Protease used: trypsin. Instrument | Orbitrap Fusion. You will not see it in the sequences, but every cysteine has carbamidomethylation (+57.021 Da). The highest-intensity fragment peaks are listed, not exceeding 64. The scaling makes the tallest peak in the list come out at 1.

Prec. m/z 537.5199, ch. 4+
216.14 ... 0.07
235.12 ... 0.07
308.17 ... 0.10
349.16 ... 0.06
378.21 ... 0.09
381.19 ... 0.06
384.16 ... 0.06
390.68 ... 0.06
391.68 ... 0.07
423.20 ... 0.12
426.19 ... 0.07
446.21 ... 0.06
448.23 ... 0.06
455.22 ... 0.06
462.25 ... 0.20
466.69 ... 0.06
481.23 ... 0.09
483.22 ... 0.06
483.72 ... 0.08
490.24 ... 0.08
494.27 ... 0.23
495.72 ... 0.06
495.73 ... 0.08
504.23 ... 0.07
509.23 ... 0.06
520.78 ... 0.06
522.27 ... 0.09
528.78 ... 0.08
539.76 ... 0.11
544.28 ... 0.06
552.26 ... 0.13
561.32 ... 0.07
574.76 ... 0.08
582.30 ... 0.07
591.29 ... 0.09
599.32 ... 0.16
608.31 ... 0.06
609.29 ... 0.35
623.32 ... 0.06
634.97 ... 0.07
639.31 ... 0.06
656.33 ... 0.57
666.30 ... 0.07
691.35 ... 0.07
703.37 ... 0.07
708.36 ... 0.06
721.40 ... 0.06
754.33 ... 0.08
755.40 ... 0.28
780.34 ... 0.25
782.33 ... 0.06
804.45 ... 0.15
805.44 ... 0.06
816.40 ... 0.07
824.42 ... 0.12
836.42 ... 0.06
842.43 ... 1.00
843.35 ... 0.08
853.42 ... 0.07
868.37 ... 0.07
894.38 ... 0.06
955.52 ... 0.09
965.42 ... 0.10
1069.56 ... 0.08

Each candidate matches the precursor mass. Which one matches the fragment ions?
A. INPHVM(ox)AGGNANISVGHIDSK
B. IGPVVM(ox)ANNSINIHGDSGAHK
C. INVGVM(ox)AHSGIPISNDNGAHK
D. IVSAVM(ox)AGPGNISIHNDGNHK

Choose A, INPHVM(ox)AGGNANISVGHIDSK.

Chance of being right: 99%
Assigned peaks:
599.32: y5
656.33: y6
755.40: y7
378.21: y7++
842.43: y8
955.52: y9
1069.56: y10
608.31: y18+++
462.25: b4
561.32: b5
708.36: b6
836.42: b8
504.23: b10++
539.76: b11++
216.14: y2-H2O
639.31: y6-NH3
824.42: y8-H2O
544.28: b5-NH3
381.19: b7-H2O++
495.73: b10-NH3++
308.17: internal GHI
349.16: internal NPH
423.20: internal GHID
552.26: internal PHVM(ox)A